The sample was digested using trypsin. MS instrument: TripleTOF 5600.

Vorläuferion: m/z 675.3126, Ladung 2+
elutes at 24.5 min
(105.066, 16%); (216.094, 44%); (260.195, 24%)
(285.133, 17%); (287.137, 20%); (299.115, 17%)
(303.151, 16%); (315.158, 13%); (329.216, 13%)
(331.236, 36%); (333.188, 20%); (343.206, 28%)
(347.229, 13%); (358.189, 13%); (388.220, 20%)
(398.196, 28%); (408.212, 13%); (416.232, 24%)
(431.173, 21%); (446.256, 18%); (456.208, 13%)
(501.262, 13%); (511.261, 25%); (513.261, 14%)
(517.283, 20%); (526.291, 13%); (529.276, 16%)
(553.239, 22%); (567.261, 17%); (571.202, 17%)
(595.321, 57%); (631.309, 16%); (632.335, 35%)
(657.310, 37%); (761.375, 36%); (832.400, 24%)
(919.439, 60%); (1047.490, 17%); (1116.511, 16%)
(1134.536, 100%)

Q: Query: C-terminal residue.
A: That is lysine (K).

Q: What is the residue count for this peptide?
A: 13 residues.

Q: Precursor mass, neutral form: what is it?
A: A neutral mass of 1348.611 Da follows from (m/z − 1.00728) × 2.

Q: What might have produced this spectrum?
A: SQSQSAEDADLAK (confidence 0.99)

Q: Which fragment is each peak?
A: 1134.536 y(11); 919.439 y(9); 216.094 b(2); 331.236 y(3); 761.375 y(7); 632.335 y(6); 832.400 y(8); 287.137 int. QSA; 446.256 y(4); 1047.490 y(10); 1116.511 y(11)-H2O

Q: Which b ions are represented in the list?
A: b2.

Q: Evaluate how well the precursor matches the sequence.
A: A theoretical m/z of 675.3126 puts the error at 0.0 ppm.